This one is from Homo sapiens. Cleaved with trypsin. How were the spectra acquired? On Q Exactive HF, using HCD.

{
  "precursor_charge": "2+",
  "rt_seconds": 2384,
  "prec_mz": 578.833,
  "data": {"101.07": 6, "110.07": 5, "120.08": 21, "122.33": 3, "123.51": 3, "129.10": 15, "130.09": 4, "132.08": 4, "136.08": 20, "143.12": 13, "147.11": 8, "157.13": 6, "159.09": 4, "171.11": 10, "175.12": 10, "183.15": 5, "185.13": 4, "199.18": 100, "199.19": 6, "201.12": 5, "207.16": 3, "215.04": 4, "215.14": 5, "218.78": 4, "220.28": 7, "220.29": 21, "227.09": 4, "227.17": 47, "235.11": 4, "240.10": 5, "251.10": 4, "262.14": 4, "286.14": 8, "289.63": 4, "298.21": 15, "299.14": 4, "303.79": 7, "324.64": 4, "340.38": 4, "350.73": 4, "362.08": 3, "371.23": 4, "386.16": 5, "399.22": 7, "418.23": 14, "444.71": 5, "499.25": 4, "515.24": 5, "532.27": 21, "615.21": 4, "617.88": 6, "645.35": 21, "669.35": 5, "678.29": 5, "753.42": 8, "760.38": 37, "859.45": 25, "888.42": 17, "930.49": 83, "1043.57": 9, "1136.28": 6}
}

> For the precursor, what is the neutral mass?
Neutral mass: 1155.651 Da; formula: (m/z − 1.00728) × 2.

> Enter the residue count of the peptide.
The peptide has 10 residues.

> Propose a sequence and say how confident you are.
#1 IIAVDINK[Formyl]DK [90%]

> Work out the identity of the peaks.
- 199.18: a2
- 930.49: y8
- 227.17: b2
- 760.38: y6
- 859.45: y7
- 645.35: y5
- 532.27: y4
- 129.10: y1-H2O
- 298.21: b3
- 418.23: y3
- 143.12: internal AV-CO
- 171.11: internal AV
- 1043.57: y9
- 286.14: internal AVD
- 147.11: y1
- 399.22: internal IAVD
- 157.13: internal IA-CO
- 386.16: internal NK[Formyl]D
- 515.24: y4-NH3
- 130.09: y1-NH3
- 262.14: y2
- 499.25: internal DINK[Formyl]
- 185.13: internal IA

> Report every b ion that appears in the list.
b2 and b3.

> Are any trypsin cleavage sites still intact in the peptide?
None present.

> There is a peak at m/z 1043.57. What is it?
m/z 1043.57: y9, the last 9 residues (IAVDINKDK), charge 1+.

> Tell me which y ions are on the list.
y1, y2, y3, y4, y5, y6, y7, y8 and y9.